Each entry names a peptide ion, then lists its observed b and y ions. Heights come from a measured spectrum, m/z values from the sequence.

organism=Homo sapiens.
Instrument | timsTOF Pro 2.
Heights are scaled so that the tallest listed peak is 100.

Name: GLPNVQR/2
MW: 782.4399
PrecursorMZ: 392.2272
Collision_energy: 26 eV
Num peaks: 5
382.208 12 b4
402.246 89 y3
516.289 91 y4
609.336 65 b6
613.342 100 y5

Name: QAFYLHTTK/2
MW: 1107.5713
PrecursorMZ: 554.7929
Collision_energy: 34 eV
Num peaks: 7
248.160 100 y2
349.208 46 y3
486.267 32 y4
599.351 55 y5
762.414 44 y6
909.483 60 y7
980.520 69 y8

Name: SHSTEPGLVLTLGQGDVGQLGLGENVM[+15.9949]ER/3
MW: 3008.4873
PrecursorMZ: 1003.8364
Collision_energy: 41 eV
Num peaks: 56
304.162 54 y2
312.130 76 b3
451.197 28 y3
482.232 24 y8++
510.743 44 y9++
511.269 71 b10++
542.221 81 b5
550.265 66 y4
561.793 72 b11++
567.285 70 y10++
618.335 45 b12++
646.846 51 b13++
659.825 51 y12++
664.308 56 y5
696.295 41 b7
709.359 48 y13++
710.875 44 b14++
739.386 61 b15++
766.872 28 y14++
793.351 44 y6
796.899 57 b16++
809.379 56 b8
846.434 40 b17++
850.372 70 y7
859.412 46 y16++
874.944 28 b18++
887.923 60 y17++
908.447 35 b9
938.974 31 b19++
944.465 63 y18++
963.456 49 y8
994.989 47 y19++
995.516 28 b20++
1020.478 60 y9
1021.531 63 b10
1024.026 59 b21++
1051.531 100 y20++
1101.065 44 y21++
1109.079 41 b23++
1122.579 30 b11
1133.562 44 y10
1157.607 61 y22++
1173.600 19 b24++
1230.622 26 b25++
1234.644 30 y24++
1235.663 33 b12
1261.620 13 y11
1280.156 29 b26++
1292.684 14 b13
1318.642 23 y12
1417.710 6 y13
1418.195 7 b28++
1420.743 19 b14
1477.765 36 b15
1589.759 22 y15
1592.792 23 b16